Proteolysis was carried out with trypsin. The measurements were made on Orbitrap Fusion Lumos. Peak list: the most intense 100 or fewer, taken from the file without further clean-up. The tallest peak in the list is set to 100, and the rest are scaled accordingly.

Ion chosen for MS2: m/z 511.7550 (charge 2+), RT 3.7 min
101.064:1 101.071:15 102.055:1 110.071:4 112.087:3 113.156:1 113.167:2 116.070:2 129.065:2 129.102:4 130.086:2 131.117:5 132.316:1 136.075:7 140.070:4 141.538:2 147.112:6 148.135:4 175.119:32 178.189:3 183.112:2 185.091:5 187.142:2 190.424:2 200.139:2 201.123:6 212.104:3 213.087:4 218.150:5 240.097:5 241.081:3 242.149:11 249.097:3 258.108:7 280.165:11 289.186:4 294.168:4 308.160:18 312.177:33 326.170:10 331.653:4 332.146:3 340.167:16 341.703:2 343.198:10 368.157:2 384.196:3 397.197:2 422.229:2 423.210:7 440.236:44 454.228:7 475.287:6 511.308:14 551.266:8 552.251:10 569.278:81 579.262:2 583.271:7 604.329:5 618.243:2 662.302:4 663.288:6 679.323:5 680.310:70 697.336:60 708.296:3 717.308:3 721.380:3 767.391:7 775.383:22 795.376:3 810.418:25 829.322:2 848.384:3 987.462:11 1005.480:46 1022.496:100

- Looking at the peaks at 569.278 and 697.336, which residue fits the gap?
  Here the gap is 128.058, a match for glutamine (Q) with its residue mass of 128.059.

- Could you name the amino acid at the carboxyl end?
  Arginine (R).

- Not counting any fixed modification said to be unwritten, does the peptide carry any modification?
  Yes (cyclisation to pyroglutamate on the N-terminus).

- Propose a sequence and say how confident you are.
  [Gln->pyro-Glu]-QTLQEQHR
Assignment confidence: firm

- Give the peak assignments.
  1022.496 is prec; 569.278 is y4; 680.310 is y5-NH3; 697.336 is y5; 440.236 is y3; 312.177 is y2; 175.119 is y1; 810.418 is y6; 308.160 is b3-H2O; 340.167 is y5-H2O++; 101.071 is Imm-Q; 242.149 is internal LQ; 326.170 is b3; 343.198 is internal TLQ; 552.251 is y4-NH3; 551.266 is y4-H2O; 258.108 is internal QE; 454.228 is b4; 583.271 is b5; 423.210 is y3-NH3; 185.091 is a2; 240.097 is internal QE-H2O; 679.323 is y5-H2O; 213.087 is b2; 110.071 is Imm-H; 294.168 is y2-H2O; 112.087 is Imm-R-NH3; 848.384 is b7; 397.197 is y6-NH3++; 102.055 is Imm-E

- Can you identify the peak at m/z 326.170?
  m/z 326.170, ion b3, the first 3 residues (QTL), charge 1+.

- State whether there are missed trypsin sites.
  No, none.

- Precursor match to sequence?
  m/z (calc) = 511.7543; error = +1.3 ppm.

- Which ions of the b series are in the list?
  b2, b3, b4, b5 and b7.